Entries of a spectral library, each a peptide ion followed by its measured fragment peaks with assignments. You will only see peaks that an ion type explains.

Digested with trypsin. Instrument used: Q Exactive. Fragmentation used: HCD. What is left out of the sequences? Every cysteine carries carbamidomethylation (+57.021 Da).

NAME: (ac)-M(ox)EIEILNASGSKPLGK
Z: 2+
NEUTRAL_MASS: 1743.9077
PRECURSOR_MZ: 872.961
129.103[0.417] <y1-H2O>;147.112[0.246] <y1>;190.053[0.898] <b1>;299.170[0.287] <int(LNA)>;319.095[1.000] <b2>
372.177[0.352] <int(EIE)>;414.271[0.562] <y4>;432.178[0.732] <b3>;561.221[0.703] <b4>;674.308[0.310] <b5>
844.492[0.332] <y9>;958.525[0.774] <y10>;1071.604[0.859] <y11>;1313.734[0.290] <y13>
END
ID confidence: 99%

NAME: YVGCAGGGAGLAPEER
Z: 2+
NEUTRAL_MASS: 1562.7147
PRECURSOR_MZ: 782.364
133.043[0.120] <immonium C(cam)>;136.076[0.711] <immonium Y>;175.119[0.159] <y1>;218.059[0.142] <int(GC)>;235.145[0.711] <a2>
263.139[0.228] <b2>;289.096[0.171] <int(GCA)>;304.161[0.204] <y2>;320.162[0.152] <b3>;513.232[0.073] <y4-NH3>
530.256[0.586] <y4>;601.295[0.357] <y5>;714.378[0.064] <y6>;771.397[0.464] <y7>;842.435[0.154] <y8>
899.451[0.289] <y9>;956.482[0.397] <y10>;1013.505[1.000] <y11>;1084.547[0.618] <y12>;1301.588[0.576] <y14>
END
ID confidence: 99%

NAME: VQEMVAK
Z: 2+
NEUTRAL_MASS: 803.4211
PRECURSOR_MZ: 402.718
101.072[0.149] <immonium Q>;102.055[0.148] <immonium E>;104.053[0.115] <immonium M>;129.102[0.737] <y1-H2O>;130.086[0.321] <y1-NH3>
147.113[0.528] <y1>;200.139[0.238] <a2>;201.124[0.143] <y2-NH3>;203.122[0.090] <int(MV-CO)>;211.108[0.349] <b2-NH3>
218.150[1.000] <y2>;228.134[0.393] <b2>;231.116[0.073] <int(MV)>;233.096[0.114] <int(EM-CO)>;258.109[0.203] <int(QE)>
261.091[0.341] <int(EM)>;317.219[0.459] <y3>;342.150[0.193] <int(EMV-H2O)>;344.179[0.277] <y6-H2O^2+>;357.179[0.132] <b3>
360.159[0.202] <int(EMV)>;389.150[0.250] <int(QEM)>;448.261[0.332] <y4>;470.207[0.092] <b4-H2O>;471.191[0.181] <b4-NH3>
488.222[0.096] <b4>;559.288[0.236] <y5-H2O>;577.303[0.919] <y5>;687.349[0.197] <y6-H2O>;688.333[0.873] <y6-NH3>
705.365[0.551] <y6>
END
ID confidence: 99%

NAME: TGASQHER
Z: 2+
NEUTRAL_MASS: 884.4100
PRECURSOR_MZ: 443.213
101.071[0.186] <immonium Q>;129.066[0.093] <int(GA)>;131.082[0.212] <a2>;159.077[0.991] <b2>;175.119[0.367] <y1>
212.105[0.133] <b3-H2O>;230.114[0.231] <b3>;276.138[0.112] <y4-H2O^2+>;304.162[0.202] <y2>;328.660[0.300] <y5^2+>
364.180[0.359] <y6^2+>;392.688[0.505] <y7^2+>;434.207[0.190] <precursor-H2O^2+>;441.218[0.566] <y3>;569.280[0.365] <y4>
638.299[0.090] <y5-H2O>;639.286[0.106] <y5-NH3>;656.314[1.000] <y5>;727.351[0.485] <y6>;784.372[0.488] <y7>
END
ID confidence: 99%

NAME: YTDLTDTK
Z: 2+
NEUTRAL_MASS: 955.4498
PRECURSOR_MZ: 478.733
129.102[0.094] <y1-H2O>;130.086[0.035] <y1-NH3>;136.076[1.000] <immonium Y>;147.113[0.083] <y1>;189.087[0.020] <int(TD-CO)>
201.124[0.049] <int(DL-CO)>;217.082[0.039] <int(TD)>;229.118[0.052] <int(DL)>;230.149[0.040] <y2-H2O>;237.123[0.277] <a2>
247.109[0.043] <b2-H2O>;248.161[0.318] <y2>;265.118[0.059] <b2>;312.155[0.034] <int(TDL-H2O)>;318.129[0.023] <int(TDT)>
330.166[0.073] <int(TDL)>;345.178[0.017] <y3-H2O>;362.136[0.036] <b3-H2O>;363.187[0.097] <y3>;380.143[0.037] <b3>
431.210[0.016] <int(TDLT)>;445.193[0.018] <int(DLTD)>;464.235[0.116] <y4>;559.307[0.021] <y5-H2O>;577.320[0.116] <y5>
674.340[0.039] <y6-H2O>;692.348[0.283] <y6>;775.378[0.036] <y7-H2O>;793.397[0.275] <y7>
END
ID confidence: 99%

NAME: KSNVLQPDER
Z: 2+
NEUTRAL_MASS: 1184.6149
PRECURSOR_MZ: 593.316
175.119[0.322] <y1>;198.125[0.129] <b2-H2O>;301.151[0.126] <int(SNV)>;304.162[1.000] <y2>;412.219[0.141] <b4-NH3>
516.238[0.492] <y4>;542.329[0.109] <b5>;644.297[0.314] <y5>;757.381[0.753] <y6>;856.439[0.145] <y7>
882.453[0.146] <b8>;970.490[0.385] <y8>;1057.526[0.801] <y9>
END
ID confidence: 99%